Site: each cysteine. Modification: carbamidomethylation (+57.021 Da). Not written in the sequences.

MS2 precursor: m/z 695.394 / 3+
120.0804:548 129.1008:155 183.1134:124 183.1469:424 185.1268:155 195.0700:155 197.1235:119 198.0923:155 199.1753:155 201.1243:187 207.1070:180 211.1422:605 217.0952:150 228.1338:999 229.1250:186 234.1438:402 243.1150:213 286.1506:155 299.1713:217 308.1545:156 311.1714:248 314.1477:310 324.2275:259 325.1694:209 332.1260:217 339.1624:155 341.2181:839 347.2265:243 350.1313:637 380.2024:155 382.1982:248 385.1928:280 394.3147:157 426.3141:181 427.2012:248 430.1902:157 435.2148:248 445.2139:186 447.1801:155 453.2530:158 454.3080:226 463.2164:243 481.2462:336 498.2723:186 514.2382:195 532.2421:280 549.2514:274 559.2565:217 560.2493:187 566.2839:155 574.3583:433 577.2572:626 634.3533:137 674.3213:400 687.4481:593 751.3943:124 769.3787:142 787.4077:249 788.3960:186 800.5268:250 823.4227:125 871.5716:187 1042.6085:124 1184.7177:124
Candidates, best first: {"FSDLNPILAAGNAIINLISK": "confident, 99%"}
Modifications: none; Chemical formula: C95H158N24O28; Intensity explained: 45%; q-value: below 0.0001; Stretches of unproven order: F1-D3, G11-N12, N16-L17, S19-K20
Fragment ions: 341.22: int. IIN; 350.13: b3+; 577.26: b5+; 687.45: y6+; 120.08: Imm-F; 574.36: y5+; 234.14: y2+; 674.32: b6+; 314.15: int. AAGN; 324.23: int. PIL; 800.53: y7+; 787.41: b7+; 347.23: y3+; 463.22: b4+; 299.17: int. NAI; 332.13: b3-H2O+; 559.26: b5-H2O+; 871.57: y8+; 445.21: b4-H2O+; 217.10: b2-H2O+; 769.38: b7-H2O+; 1042.61: y10+; 1184.72: y12+

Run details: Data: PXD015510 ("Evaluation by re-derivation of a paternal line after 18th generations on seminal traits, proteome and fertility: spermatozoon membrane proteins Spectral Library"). Organism of origin: Oryctolagus cuniculus cuniculus. The study asks whether 18 generations of selection for daily growth in a paternal rabbit line changed seminal traits, seminal plasma and sperm proteome, and fertility, comparing two groups re-derived from vitrified embryos. This dataset is the spectral library for spermatozoon membrane proteins, built from a pool of all membrane samples. Conditions of this sample: strain: paternal line R; material: spermatozoa. Protein cleavage by trypsin. The mass spectrometer was TripleTOF 5600.